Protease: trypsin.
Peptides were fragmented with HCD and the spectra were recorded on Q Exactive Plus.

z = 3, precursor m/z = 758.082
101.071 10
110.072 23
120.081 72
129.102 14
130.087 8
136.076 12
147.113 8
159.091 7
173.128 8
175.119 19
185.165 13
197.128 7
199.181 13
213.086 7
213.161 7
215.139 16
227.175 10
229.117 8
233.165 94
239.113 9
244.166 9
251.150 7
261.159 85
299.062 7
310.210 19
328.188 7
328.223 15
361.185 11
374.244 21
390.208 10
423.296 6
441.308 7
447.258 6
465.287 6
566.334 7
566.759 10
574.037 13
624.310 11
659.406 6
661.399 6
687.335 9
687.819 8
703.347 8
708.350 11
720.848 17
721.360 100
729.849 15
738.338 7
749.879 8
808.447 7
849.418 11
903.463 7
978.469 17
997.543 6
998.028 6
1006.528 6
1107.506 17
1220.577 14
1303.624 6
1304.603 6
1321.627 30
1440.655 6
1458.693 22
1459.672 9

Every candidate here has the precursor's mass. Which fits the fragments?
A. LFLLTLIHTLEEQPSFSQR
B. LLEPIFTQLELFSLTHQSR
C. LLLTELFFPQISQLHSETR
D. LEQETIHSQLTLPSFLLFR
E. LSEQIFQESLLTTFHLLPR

A (LFLLTLIHTLEEQPSFSQR).

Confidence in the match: 0.99
Fragment ions: 721.360 = y6 | 233.165 = a2 | 261.159 = b2 | 120.081 = imm F | 1321.627 = y11 | 110.072 = imm H | 1458.693 = y12 | 374.244 = b3 | 310.210 = int LLT-H2O | 175.119 = y1 | 1107.506 = y9 | 720.848 = y12-H2O(2+) | 978.469 = y8 | 215.139 = int LT | 328.223 = int LLT | 729.849 = y12(2+) | 1220.577 = y10 | 199.181 = int LL-CO | 849.418 = y7 | 361.185 = y6(2+) | 624.310 = y5 | 101.071 = imm Q | 227.175 = int LL | 390.208 = y3 | 239.113 = int HT | 703.347 = y6-H2O | 197.128 = int LT-H2O | 251.150 = int IH | 441.308 = int LLTL | 1006.528 = y17(2+) | 998.028 = y17-NH3(2+) | 997.543 = y17-H2O(2+) | 1303.624 = y11-H2O | 1304.603 = y11-NH3